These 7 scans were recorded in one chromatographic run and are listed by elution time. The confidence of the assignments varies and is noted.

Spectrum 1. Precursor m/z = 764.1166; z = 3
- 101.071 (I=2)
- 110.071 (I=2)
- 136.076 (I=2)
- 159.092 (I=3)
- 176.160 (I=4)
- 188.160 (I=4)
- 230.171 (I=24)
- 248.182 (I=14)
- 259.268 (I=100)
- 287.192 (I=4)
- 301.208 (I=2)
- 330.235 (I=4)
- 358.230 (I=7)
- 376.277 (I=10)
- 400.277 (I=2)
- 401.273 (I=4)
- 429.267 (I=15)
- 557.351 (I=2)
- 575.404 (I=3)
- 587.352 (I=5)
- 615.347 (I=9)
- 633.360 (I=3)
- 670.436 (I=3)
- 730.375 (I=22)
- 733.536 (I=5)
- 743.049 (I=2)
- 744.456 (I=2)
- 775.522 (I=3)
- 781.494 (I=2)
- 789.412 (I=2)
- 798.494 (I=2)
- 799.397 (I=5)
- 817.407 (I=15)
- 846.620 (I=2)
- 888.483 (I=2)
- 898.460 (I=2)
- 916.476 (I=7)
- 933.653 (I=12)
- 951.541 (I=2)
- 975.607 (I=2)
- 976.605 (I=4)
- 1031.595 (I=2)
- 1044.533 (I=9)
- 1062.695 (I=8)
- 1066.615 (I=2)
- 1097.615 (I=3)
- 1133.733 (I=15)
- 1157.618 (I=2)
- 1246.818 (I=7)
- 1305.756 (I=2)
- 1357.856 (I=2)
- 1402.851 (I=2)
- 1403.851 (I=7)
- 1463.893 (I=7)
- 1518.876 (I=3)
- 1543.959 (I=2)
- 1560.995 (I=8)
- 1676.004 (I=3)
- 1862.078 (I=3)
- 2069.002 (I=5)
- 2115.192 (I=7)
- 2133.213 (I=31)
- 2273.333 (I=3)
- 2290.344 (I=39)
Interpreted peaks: Imm-Q = 101.071 | Imm-W = 159.092 | intact tag = 230.171 | b1 = 287.192 | a2 = 330.235 | b2 = 358.230 | y1 = 376.277 | a3 = 401.273 | b3 = 429.267 | a4 = 587.352 | b4 = 615.347 | b5 = 730.375 | y2 = 733.536 | a6 = 789.412 | b6-H2O = 799.397 | b6 = 817.407 | y3 = 846.620 | a7 = 888.483 | b7-H2O = 898.460 | b7 = 916.476 | y4 = 933.653 | b8 = 1044.533 | y5 = 1062.695 | y6 = 1133.733 | b9 = 1157.618 | y7 = 1246.818 | y8-NH3 = 1357.856 | y10-NH3 = 1543.959 | y11 = 1676.004 | y12 = 1862.078 | p = 2290.344
First choice: [+229.1629]-GAAWN[+0.9840]SVQIAESLK[+229.1629]K[+229.1629]
Certainty: 99%

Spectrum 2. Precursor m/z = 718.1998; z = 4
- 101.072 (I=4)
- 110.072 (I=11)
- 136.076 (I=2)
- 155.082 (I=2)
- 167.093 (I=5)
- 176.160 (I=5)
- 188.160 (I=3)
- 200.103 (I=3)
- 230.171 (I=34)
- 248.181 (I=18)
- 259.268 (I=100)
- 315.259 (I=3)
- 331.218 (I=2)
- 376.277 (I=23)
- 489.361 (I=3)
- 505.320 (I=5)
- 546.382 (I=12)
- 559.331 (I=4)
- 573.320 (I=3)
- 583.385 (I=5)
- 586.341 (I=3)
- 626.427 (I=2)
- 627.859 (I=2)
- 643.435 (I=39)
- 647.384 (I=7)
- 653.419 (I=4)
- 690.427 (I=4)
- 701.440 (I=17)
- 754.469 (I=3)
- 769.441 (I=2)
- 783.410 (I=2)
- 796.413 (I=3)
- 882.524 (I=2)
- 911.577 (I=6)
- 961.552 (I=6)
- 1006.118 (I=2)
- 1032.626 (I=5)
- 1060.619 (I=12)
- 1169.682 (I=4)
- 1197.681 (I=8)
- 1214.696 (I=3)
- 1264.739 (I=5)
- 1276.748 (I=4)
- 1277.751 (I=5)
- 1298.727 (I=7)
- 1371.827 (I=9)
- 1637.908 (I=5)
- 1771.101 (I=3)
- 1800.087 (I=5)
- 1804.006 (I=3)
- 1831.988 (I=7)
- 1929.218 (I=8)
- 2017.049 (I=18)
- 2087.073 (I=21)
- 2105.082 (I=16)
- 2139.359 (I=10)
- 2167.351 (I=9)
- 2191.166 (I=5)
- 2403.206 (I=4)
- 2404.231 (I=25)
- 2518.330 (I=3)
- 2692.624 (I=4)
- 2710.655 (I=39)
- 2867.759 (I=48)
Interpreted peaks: Imm-Q = 101.072 | intact tag = 230.171 | b1 = 331.218 | y1 = 376.277 | y2 = 505.320 | b3 = 559.331 | y4 = 701.440 | y6 = 911.577 | b8 = 1371.827
First choice: [+229.1629]-TVEVLK[+229.1629]QDLNK[+229.1629]PLPVEK[+229.1629] at M+3
Certainty: 45%
Other contenders: [+229.1629]-TVEVLK[+229.1629]QDLN[+0.9840]K[+229.1629]PLPVEK[+229.1629] at M+2 (prob. 40%)

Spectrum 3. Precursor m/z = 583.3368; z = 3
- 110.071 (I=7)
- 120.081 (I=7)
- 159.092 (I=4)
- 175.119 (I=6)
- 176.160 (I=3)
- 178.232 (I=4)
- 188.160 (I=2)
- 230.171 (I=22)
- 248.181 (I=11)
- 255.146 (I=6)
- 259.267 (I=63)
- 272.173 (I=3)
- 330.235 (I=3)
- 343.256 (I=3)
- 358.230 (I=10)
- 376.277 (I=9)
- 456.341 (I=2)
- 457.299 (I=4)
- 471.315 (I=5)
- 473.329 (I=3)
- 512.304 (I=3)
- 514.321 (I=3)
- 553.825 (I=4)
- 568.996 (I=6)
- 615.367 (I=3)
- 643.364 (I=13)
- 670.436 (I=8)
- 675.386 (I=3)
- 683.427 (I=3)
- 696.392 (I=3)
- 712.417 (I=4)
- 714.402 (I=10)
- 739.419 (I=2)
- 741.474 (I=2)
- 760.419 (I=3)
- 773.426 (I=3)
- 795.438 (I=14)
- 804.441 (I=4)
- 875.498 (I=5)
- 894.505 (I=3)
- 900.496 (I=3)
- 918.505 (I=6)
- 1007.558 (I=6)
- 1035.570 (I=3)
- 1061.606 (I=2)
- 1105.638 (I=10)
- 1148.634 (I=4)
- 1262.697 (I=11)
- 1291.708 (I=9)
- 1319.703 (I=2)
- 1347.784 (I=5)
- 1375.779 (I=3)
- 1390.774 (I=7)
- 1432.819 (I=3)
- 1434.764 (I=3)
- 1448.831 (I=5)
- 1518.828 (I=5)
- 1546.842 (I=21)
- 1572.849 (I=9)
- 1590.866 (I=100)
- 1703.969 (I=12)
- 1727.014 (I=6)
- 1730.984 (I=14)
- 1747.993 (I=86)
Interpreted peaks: nothing assigned
First choice: unassigned

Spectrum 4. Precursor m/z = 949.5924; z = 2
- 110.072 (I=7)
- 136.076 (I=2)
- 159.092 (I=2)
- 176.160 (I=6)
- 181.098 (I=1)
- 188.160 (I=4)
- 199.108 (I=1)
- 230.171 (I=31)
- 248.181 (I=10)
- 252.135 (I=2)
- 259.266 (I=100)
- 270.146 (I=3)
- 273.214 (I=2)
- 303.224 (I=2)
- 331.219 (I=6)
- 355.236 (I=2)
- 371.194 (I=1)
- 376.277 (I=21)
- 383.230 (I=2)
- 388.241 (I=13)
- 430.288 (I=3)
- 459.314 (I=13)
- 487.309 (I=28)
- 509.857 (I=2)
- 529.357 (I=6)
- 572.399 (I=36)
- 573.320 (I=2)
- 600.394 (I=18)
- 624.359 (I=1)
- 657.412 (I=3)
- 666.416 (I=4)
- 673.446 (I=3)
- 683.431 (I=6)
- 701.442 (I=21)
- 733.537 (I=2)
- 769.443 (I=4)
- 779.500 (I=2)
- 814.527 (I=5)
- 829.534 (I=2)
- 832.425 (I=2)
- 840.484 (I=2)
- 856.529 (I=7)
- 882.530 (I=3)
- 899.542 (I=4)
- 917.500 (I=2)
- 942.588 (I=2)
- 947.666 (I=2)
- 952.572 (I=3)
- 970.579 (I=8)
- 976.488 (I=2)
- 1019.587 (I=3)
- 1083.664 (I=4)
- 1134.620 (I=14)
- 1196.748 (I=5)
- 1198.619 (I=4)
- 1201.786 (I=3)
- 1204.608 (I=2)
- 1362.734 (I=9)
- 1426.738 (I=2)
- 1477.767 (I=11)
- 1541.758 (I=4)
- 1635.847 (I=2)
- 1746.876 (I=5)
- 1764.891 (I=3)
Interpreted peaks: intact tag = 230.171 | int. PTA-H2O = 252.135 | int. PTA = 270.146 | a1 = 303.224 | b1 = 331.219 | int. TPTA = 371.194 | y1 = 376.277 | int. PTAI = 383.230 | b2 = 388.241 | a3 = 459.314 | b3 = 487.309 | y3 = 572.399 | b4 = 600.394 | a5 = 673.446 | b5-H2O = 683.431 | b5 = 701.442 | y5 = 814.527 | b7 = 899.542 | a8 = 942.588 | b8-H2O = 952.572 | b8 = 970.579 | b9 = 1083.664 | b10 = 1196.748
First choice: [+229.1629]-TGVITPTAILEPVK[+229.1629] at M+1
Certainty: 99%

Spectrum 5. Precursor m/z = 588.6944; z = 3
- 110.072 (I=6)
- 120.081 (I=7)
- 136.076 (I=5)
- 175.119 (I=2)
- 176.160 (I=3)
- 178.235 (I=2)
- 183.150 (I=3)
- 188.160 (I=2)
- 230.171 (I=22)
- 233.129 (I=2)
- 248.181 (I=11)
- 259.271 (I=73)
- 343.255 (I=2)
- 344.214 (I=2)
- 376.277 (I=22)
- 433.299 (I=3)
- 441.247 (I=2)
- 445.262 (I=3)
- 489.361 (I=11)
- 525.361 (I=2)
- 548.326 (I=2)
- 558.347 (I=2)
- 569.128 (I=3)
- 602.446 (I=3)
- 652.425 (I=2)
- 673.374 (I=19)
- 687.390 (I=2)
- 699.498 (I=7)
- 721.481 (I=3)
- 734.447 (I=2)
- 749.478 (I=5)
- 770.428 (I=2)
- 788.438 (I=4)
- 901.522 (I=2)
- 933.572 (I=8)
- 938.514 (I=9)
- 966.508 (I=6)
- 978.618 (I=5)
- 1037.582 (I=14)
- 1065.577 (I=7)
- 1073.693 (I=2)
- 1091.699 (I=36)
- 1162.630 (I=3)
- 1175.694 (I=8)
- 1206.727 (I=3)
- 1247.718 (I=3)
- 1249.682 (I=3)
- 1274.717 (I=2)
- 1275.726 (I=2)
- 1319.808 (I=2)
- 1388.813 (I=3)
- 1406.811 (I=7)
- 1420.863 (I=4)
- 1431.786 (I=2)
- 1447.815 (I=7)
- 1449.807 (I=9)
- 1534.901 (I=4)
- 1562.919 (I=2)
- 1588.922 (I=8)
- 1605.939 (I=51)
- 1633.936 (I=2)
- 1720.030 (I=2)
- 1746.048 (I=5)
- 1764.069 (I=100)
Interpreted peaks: nothing assigned
First choice: unidentified

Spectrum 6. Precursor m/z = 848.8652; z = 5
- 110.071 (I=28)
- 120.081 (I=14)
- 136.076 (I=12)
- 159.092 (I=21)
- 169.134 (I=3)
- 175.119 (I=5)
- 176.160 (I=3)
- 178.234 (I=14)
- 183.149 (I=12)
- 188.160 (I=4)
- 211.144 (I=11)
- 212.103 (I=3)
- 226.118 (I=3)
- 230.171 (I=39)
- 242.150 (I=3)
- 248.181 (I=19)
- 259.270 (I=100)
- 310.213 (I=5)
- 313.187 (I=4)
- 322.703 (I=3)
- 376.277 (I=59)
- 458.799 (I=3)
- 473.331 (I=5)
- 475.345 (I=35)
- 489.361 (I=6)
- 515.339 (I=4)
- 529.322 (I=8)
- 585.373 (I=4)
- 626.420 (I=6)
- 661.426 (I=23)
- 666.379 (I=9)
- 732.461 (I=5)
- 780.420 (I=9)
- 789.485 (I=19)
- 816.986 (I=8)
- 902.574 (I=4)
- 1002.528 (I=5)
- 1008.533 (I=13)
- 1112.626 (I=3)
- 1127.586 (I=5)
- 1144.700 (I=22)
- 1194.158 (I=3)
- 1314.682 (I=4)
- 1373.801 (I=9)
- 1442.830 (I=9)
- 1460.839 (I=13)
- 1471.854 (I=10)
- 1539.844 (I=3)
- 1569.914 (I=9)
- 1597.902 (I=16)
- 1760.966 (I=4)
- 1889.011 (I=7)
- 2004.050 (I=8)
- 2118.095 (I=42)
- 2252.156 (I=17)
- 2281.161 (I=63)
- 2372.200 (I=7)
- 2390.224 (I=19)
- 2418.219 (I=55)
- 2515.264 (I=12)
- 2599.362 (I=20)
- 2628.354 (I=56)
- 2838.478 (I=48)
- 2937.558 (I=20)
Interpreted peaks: Imm-H = 110.071 | Imm-Y = 136.076 | Imm-W = 159.092 | int. PL-CO = 183.149 | int. PL = 211.144 | intact tag = 230.171 | int. ALG = 242.150 | int. PIV = 310.213 | int. ALGA = 313.187 | y3-NH3²⁺ = 322.703 | y1 = 376.277 | b4²⁺ = 458.799 | y2 = 475.345 | b5²⁺ = 515.339 | y3 = 661.426 | y4 = 732.461 | y5 = 789.485 | y6 = 902.574 | b14²⁺ = 1002.528 | b6 = 1144.700 | b19²⁺ = 1314.682 | b8 = 1373.801 | b9-H2O = 1442.830 | b9 = 1460.839 | a10 = 1569.914 | b10 = 1597.902 | b11 = 1760.966 | b13 = 1889.011 | b14 = 2004.050 | b15 = 2118.095 | b16 = 2281.161 | a17 = 2390.224 | b17 = 2418.219 | b18 = 2515.264 | b19 = 2628.354 | b21 = 2838.478 | b22 = 2937.558
First choice: [+229.1629]-SK[+229.1629]EIIDQTSHYGAN[+0.9840]NYHPLPIVISEALGAWVK[+229.1629] at M+1
Certainty: 90%

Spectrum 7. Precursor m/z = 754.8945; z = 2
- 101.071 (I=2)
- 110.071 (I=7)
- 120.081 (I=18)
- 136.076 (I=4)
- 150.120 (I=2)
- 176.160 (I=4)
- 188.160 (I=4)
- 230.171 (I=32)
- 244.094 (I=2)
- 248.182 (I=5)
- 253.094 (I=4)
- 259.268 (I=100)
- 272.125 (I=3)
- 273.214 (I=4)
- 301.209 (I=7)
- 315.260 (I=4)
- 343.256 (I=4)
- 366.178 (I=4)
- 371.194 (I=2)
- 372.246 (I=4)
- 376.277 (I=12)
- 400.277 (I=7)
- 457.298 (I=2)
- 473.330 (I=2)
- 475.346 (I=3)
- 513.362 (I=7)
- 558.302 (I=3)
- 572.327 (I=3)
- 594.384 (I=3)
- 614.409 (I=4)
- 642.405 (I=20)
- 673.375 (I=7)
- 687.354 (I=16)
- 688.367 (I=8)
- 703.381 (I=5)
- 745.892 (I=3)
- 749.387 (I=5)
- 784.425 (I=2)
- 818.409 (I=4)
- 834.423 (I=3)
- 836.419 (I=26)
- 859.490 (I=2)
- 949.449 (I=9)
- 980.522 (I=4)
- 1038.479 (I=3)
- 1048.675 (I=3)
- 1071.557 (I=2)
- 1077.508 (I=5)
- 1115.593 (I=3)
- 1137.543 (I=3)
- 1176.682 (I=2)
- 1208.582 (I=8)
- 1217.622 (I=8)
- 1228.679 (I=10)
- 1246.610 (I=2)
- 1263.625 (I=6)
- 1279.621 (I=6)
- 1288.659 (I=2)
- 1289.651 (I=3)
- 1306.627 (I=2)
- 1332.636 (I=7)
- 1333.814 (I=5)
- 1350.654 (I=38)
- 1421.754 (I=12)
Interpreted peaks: nothing assigned
First choice: unassigned

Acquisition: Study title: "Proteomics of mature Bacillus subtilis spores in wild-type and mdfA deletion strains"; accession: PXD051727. The biological material was derived from Bacillus subtilis PY79. Experimental condition: strain: PY79; material: mature spores; extract: high pH reversed-phase peptide fraction; fraction: 6. The enzyme used for digestion was trypsin. For these measurements the instrument was Orbitrap Fusion.